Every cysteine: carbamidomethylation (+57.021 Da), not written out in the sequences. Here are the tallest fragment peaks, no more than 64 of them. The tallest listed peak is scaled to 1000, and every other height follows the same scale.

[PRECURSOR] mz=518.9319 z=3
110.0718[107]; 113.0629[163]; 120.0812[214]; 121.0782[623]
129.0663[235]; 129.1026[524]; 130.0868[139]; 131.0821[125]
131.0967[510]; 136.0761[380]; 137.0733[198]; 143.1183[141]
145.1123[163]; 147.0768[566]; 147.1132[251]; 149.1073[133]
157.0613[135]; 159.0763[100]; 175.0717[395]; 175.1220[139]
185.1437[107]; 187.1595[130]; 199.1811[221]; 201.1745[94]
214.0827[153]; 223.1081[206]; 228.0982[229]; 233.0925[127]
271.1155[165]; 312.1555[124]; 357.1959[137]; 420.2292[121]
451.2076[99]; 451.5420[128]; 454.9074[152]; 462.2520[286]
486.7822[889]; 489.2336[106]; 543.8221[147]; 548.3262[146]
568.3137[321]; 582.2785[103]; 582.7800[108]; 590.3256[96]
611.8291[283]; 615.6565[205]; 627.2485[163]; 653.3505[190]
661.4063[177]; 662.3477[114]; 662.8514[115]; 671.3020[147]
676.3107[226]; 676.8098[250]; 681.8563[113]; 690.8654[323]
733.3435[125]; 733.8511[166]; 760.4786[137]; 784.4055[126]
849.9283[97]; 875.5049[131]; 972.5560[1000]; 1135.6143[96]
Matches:
* SSGTSYPDVLKCLK	very strong, 99%
Calculated mass: 1553.7759 Da; Error: -1.3 ppm; Explained intensity: 51%; Bonds covered: 11 of 13; Observed mass: 1553.774 Da
Peak identities:
mz,ion
129.1026,y1-H2O
130.0868,y1-NH3
131.0821,int(GT-CO)
136.0761,Y immonium
147.0768,a2
147.1132,y1
157.0613,b2-H2O
159.0763,int(GT)
175.0717,b2
214.0827,b3-H2O
312.1555,int(PDV)
420.2292,y3
486.7822,y8 2+
548.3262,y4
568.3137,y9 2+
611.8291,y10 2+
653.3505,y11-H2O 2+
661.4063,y5
662.3477,y11 2+
662.8514,y11 2+ 13C
681.8563,y12-H2O 2+
690.8654,y12 2+
760.4786,y6
875.5049,y7
972.5560,y8
1135.6143,y9

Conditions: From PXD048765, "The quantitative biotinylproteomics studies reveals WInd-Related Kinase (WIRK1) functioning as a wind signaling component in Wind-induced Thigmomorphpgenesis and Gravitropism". This sample is of Arabidopsis thaliana origin. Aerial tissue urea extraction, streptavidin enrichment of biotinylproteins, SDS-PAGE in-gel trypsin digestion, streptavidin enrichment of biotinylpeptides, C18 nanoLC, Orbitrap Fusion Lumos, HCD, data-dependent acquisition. The data come from Orbitrap Fusion Lumos.